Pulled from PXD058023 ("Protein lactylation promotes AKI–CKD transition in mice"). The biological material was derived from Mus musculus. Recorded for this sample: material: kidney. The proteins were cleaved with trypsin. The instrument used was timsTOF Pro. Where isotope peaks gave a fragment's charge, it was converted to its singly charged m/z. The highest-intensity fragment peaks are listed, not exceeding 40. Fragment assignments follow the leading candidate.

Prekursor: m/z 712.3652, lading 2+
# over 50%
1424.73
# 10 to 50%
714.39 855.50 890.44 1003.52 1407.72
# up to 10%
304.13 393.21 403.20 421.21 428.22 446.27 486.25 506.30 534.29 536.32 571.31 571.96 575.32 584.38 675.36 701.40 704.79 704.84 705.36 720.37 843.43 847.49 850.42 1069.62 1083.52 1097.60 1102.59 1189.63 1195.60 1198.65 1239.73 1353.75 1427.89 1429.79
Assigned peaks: 446.27 [y3+ +K(lac)AR], 575.32 [y4+ +E], 890.44 [y6+ +WE], 1003.52 [y7+ +L], 1102.59 [y8+ +V], 1189.63 [y9+ +S], 421.21 [b4+], 534.29 [b5+ +L], 720.37 [b6+ +W], 304.13 [b3-H2O+], 403.20 [b4-H2O+], 393.21 [a4+], 506.30 [a5+]
Assignment: FSSVLWEEK(lac)AR
Estimated confidence: 90%
Chemical formula: C65H98N16O20
Theoretical neutral mass: 1422.7143 Da
Error: +1.1 ppm
Bond coverage: 7 of 10
Protein's organism: Mus musculus
Stretches of unproven order: F1-S2, K9-R11